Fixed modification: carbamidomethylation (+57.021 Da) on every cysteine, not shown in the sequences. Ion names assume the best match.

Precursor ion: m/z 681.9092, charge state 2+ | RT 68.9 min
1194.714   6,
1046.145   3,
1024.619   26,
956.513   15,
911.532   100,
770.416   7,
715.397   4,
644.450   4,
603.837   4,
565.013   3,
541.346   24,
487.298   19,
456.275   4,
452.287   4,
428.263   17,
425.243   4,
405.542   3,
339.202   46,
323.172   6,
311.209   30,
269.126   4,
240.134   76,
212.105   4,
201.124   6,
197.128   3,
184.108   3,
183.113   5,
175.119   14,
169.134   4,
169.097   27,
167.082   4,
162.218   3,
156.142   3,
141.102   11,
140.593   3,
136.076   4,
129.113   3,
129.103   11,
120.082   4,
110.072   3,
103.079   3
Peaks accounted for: y1 (175.119); y4 (487.298); y8 (911.532); y8++ (456.275); y9 (1024.619); y11 (1194.714); b2 (169.097); b3 (240.134); b4 (339.202); b5 (452.287); a2 (141.102); a4 (311.209); internal PV-CO (169.134); internal PV (197.128); internal PVLD (425.243); R immonium (129.113)
What it could be:
1. [+26.0157]-AAAVLPVLDLAQR: 0.85
2. none of these: 0.15
Calculated mass: 1361.8031 Da
Mass error: +0.6 ppm
Share of listed intensity explained: 71%
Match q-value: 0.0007
Protein: NADH dehydrogenase [ubiquinone] flavoprotein 2, mitochondrial (NDUFV2, P19404)
Protein positions: 76-88
Taxon: Homo sapiens
Order not shown by the fragments: A1-A2, P6-D9, L10-Q12

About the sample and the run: The sample under study is from Homo sapiens. Recorded for this sample: run type: fraction series; material: kidney cortex biopsy, pooled; fraction: gel slice 20. Proteins were proteolysed with trypsin. The experiment used Q Exactive HF as its mass spectrometer.